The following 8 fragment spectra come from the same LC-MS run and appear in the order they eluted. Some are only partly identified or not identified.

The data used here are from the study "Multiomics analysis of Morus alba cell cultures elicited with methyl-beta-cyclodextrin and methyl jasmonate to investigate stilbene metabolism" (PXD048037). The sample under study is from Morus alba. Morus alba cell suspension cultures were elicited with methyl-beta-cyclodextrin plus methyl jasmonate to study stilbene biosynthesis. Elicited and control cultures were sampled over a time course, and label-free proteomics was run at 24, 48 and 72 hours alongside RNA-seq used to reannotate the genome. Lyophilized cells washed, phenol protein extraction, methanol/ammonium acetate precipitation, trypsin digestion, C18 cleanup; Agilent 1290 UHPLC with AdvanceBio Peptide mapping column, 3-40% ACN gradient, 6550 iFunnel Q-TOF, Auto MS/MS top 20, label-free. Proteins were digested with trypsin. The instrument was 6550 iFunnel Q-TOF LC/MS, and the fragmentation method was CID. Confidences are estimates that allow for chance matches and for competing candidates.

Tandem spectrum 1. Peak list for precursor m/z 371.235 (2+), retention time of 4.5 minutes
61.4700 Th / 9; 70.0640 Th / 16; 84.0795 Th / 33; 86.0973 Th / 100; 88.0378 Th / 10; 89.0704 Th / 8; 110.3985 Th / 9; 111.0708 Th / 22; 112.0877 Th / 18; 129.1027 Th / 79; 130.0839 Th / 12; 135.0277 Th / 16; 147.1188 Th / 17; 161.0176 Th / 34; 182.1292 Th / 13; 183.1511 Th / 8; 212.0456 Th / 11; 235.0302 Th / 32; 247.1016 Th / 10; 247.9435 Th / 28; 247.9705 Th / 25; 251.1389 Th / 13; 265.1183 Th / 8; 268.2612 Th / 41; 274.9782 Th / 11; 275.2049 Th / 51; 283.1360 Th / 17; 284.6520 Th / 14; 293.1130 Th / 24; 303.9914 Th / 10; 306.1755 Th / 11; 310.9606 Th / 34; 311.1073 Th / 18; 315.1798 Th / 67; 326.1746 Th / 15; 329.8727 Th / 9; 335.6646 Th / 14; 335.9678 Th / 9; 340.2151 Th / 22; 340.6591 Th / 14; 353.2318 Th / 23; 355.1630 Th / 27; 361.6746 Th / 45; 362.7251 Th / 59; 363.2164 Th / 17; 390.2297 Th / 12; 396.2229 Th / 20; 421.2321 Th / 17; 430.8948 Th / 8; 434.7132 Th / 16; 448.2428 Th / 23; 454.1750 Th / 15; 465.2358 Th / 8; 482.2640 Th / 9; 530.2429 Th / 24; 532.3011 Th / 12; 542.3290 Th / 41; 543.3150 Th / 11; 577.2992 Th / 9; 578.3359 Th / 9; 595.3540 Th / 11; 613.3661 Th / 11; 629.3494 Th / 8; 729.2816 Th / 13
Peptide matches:
- KAPNAIK (70%)
Labelled peaks:
70.06 immonium P
84.08 immonium K-NH3
86.10 immonium L/I
129.10 y1-H2O
130.08 y1-NH3
182.13 b2-H2O
362.73 precursor-NH3^2+
396.22 internal PNAI
482.26 b5
542.33 y5
578.34 b6-NH3
595.35 b6
613.37 y6

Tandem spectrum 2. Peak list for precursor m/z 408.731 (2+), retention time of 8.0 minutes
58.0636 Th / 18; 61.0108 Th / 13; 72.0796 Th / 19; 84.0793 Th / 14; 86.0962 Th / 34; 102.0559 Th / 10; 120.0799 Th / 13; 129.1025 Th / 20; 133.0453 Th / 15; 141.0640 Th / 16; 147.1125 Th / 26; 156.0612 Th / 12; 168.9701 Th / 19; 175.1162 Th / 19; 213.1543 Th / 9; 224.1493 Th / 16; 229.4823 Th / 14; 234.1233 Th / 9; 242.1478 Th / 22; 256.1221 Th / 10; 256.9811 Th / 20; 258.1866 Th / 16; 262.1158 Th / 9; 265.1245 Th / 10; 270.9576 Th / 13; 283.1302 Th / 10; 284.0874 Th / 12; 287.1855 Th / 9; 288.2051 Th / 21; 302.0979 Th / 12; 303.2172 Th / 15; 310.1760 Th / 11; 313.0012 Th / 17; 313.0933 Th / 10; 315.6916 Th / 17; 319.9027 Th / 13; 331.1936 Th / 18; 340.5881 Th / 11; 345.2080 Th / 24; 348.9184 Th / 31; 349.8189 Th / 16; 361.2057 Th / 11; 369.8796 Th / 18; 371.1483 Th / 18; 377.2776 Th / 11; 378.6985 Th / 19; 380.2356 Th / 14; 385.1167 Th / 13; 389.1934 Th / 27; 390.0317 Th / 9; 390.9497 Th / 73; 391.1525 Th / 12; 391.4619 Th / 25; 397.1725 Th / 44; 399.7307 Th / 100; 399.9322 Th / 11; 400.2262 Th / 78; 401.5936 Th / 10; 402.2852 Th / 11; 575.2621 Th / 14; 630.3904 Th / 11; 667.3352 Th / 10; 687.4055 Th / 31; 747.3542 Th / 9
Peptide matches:
- EGDLVKR (90%)
Mods: none | Chemical formula: C34H61N11O12 | Monoisotopic mass: 815.4501 Da | Bonds covered: 6 of 6
Labelled peaks:
72.08 immonium V
84.08 immonium K-NH3
86.10 immonium L/I
102.06 a1
175.12 y1
258.19 y4^2+
284.09 b3-H2O
302.10 b3
303.22 y2
397.17 b4-H2O
399.73 precursor-H2O^2+
400.23 precursor-NH3^2+
402.29 y3
630.39 y5
687.41 y6

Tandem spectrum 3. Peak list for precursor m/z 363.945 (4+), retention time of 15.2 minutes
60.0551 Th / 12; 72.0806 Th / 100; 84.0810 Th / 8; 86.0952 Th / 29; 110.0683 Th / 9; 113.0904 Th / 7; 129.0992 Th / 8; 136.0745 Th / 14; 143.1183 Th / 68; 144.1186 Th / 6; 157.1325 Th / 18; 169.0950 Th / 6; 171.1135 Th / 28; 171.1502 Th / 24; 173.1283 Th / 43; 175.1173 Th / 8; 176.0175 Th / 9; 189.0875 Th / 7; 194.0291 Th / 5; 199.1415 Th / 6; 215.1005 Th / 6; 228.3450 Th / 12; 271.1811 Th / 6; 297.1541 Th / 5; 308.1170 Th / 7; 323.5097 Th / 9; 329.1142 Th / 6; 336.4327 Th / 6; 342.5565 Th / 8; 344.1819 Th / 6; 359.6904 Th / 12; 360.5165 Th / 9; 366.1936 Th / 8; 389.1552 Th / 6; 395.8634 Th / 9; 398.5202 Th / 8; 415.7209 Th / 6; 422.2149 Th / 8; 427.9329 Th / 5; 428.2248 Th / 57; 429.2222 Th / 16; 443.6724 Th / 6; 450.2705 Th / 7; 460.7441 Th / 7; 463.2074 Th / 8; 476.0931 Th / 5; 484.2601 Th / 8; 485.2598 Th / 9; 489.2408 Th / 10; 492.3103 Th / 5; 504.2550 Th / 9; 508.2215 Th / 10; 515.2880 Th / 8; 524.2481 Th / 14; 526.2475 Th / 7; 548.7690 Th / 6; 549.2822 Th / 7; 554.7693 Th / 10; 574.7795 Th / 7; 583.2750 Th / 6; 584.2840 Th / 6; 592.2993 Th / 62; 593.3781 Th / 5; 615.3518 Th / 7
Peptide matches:
- AVVSEHRQELER (50%)
Labelled peaks:
72.08 immonium V
86.10 immonium L/I
110.07 immonium H
143.12 a2
171.11 b2
175.12 y1
359.69 precursor-NH3^4+
366.19 y8^3+
415.72 y6^2+
428.22 y10^3+
484.26 y7^2+
548.77 y8^2+
592.30 y9^2+

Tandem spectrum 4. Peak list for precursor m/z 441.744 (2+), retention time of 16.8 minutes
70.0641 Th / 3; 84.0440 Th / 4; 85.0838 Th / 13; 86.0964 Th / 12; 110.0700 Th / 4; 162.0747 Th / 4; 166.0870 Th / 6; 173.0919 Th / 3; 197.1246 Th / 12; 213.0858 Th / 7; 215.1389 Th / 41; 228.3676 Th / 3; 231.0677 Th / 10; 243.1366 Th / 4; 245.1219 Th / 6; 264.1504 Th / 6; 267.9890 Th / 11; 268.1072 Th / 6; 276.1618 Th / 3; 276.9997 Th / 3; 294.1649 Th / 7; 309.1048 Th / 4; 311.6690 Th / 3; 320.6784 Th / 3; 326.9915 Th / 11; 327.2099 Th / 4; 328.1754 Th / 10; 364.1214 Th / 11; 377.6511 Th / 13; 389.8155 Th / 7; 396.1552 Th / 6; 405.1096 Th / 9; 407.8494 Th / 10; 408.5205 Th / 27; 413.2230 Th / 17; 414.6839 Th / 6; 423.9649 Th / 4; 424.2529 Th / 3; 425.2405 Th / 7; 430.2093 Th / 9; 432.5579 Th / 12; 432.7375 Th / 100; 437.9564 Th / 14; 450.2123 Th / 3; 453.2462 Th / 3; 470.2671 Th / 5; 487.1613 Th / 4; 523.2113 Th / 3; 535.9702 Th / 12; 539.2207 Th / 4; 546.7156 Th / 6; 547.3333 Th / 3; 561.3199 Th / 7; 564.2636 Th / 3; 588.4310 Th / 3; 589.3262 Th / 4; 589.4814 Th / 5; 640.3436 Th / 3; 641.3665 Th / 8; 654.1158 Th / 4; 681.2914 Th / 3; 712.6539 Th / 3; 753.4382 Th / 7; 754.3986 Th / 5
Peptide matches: no peptide assigned

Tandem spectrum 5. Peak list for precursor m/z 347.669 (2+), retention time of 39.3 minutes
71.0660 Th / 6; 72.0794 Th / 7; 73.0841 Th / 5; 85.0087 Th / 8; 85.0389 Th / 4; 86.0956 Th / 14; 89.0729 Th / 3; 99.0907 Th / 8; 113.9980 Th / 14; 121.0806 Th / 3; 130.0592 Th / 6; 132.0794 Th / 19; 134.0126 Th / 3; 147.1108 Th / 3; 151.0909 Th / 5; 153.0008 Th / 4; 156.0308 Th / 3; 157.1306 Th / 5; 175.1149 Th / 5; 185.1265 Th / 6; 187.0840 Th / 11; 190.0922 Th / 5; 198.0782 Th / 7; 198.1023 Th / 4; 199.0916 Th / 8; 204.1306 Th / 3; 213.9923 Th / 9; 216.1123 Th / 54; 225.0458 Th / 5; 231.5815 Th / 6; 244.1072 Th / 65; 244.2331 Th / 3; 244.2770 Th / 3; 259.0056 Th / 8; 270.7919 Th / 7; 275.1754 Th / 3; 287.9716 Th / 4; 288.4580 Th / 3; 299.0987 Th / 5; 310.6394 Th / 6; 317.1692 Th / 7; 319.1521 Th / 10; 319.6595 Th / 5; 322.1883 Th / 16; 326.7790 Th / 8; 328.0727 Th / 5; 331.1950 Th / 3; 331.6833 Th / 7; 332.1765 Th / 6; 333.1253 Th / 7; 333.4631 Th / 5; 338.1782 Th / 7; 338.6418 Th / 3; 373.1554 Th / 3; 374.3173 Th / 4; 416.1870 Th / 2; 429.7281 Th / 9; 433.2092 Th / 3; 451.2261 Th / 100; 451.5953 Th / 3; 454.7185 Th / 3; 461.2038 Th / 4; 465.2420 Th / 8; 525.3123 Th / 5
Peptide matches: no confident match

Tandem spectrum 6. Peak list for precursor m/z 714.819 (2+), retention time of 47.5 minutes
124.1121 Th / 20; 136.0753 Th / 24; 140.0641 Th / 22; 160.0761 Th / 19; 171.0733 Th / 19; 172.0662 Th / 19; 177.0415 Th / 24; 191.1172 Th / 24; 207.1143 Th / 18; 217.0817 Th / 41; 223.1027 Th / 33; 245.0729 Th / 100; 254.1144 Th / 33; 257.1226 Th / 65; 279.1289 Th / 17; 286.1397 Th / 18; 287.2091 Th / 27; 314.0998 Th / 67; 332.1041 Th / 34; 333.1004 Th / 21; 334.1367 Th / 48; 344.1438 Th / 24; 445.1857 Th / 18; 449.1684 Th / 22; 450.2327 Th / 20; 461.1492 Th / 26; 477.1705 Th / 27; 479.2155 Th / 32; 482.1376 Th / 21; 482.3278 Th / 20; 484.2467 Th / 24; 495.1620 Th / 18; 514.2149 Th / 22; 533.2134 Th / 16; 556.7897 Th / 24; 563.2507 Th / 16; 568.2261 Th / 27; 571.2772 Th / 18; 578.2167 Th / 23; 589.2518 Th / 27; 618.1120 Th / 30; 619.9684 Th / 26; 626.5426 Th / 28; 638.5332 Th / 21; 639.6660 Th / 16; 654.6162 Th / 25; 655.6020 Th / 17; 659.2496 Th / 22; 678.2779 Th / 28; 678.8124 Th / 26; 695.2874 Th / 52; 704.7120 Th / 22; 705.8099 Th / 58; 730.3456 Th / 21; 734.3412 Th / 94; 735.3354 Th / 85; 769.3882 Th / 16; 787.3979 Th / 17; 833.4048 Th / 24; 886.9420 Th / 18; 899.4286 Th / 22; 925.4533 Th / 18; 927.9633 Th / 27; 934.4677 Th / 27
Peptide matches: no confident match

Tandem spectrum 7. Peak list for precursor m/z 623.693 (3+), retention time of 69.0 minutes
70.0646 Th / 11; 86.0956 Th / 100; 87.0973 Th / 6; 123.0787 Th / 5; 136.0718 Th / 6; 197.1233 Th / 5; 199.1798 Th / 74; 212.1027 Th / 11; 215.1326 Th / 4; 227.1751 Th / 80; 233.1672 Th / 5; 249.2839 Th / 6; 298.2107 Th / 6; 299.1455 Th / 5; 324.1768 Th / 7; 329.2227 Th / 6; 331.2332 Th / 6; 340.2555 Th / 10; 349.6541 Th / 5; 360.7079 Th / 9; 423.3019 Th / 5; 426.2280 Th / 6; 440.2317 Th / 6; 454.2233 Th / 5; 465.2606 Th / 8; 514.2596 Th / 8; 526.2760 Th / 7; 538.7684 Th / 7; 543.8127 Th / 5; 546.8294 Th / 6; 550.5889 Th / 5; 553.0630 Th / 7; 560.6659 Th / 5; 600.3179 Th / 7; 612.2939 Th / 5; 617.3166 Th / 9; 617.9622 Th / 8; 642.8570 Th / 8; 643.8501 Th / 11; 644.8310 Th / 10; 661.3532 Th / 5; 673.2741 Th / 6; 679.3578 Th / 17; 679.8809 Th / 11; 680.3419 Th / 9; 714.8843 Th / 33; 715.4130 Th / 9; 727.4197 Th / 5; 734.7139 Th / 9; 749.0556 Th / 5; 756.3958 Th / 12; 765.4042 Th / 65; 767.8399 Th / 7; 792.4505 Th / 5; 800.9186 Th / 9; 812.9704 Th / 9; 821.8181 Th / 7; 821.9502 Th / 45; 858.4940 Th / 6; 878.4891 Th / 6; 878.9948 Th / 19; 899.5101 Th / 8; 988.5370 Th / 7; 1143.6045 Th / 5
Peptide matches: no confident match

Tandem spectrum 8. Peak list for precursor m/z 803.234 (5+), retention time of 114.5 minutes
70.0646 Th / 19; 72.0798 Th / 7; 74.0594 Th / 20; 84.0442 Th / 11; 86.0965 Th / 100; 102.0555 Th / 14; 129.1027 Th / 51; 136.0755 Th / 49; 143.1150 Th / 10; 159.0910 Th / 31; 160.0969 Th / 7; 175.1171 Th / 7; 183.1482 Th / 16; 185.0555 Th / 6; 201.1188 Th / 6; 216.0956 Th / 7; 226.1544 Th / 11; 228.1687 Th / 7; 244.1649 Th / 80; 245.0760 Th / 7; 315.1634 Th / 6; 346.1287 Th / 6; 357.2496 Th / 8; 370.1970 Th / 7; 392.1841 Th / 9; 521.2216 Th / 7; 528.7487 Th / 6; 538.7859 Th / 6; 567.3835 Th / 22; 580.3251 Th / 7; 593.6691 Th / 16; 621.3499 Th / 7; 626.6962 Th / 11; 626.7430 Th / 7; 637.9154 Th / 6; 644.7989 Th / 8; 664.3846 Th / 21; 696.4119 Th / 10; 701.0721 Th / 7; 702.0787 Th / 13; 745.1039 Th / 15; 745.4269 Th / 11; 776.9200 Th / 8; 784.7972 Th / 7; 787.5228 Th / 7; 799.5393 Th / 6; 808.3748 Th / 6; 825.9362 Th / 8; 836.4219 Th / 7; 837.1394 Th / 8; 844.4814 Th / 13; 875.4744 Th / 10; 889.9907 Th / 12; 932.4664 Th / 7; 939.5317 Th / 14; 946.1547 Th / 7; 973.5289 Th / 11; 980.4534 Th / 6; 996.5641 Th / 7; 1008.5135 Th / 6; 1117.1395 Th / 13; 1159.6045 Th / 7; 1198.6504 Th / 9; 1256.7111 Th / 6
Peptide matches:
- KVPVLVHHNKPLAESQVILEYIDETWENYPILPK (60%)
Labelled peaks:
70.06 immonium P
72.08 immonium V
74.06 y1^2+
84.04 immonium E-H2O
86.10 immonium L/I
102.06 immonium E
129.10 y1-H2O
136.08 immonium Y
159.09 immonium W
216.10 internal SQ
226.15 y2-H2O
228.17 b2
244.16 y2
245.08 internal DE
315.16 internal SQV
357.25 y3
521.22 internal EYID
567.38 y5
844.48 y7
973.53 y8
1159.60 y9